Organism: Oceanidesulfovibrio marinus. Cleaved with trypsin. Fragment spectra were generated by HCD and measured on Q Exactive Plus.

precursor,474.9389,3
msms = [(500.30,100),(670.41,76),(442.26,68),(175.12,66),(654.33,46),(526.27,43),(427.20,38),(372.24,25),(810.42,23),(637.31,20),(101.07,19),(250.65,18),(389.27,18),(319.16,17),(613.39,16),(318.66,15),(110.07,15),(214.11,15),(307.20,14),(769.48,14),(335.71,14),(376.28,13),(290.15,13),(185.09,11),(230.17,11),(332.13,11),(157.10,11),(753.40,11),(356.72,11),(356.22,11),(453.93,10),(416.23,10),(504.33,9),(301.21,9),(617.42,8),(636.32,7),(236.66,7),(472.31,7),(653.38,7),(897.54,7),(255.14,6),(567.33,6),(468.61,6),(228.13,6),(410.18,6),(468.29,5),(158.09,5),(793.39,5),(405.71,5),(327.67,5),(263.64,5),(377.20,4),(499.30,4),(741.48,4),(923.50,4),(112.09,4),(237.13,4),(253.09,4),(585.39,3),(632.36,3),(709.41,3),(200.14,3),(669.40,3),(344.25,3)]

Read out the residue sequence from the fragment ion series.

Neutral precursor mass: 1421.795 Da, from m/z 474.9389 at charge 3+.

y fragments, read from the C-terminus, starting with one water and one proton (19.018):
y1 175.12: +156.10 = R
y2 290.15: +115.03 = D
y3 427.20: +137.05 = H
y4 526.27: +99.07 = V
y5 654.33: +128.06 = Q
y6 753.40: +99.07 = V
y7 810.42: +57.02 = G
y8 923.50: +113.08 = L/I
Last y -> MH+ (whole peptide): 499.30 = tentatively N + R, after taking off the terminal +229.16, order unknown

From a start of one proton (1.007), the b ions read from the N-terminal end:
b1 301.21: +300.20 = A with the terminal +229.16
b2 372.24: +71.03 = A
b3 500.30: +128.06 = Q
b4 613.39: +113.09 = L/I
b5 670.41: +57.02 = G
b6 769.48: +99.07 = V
b7 897.54: +128.06 = Q

The matching peptide is (+229.16)-AAQLGVQVHDR; 1421.794 Da is its calculated mass. The ladders do not distinguish L from I.

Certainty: confident, 99%
Peak identities: {"imm Q": 101.07, "imm H": 110.07, "imm R-NH3": 112.09, "int GV": 157.10, "y1-NH3": 158.09, "y1": 175.12, "int VQ-CO": 200.14, "y3^2": 214.11, "int VQ": 228.13, "tag ion": 230.17, "int VH": 237.13, "int HD": 253.09, "y4^2": 263.64, "y2": 290.15, "b1": 301.21, "y5-H2O^2": 318.66, "y5-NH3^2": 319.16, "y5^2": 327.67, "a2": 344.25, "b2": 372.24, "y6^2": 377.20, "y7^2": 405.71, "y3-NH3": 410.18, "y3": 427.20, "a3": 472.31, "b3": 500.30, "y4": 526.27, "a4": 585.39, "b4": 613.39, "y5-H2O": 636.32, "y5-NH3": 637.31, "b5-NH3": 653.38, "y5": 654.33, "b5": 670.41, "a6": 741.48, "y6": 753.40, "b6": 769.48, "y7-NH3": 793.39, "y7": 810.42, "b7": 897.54, "y8": 923.50}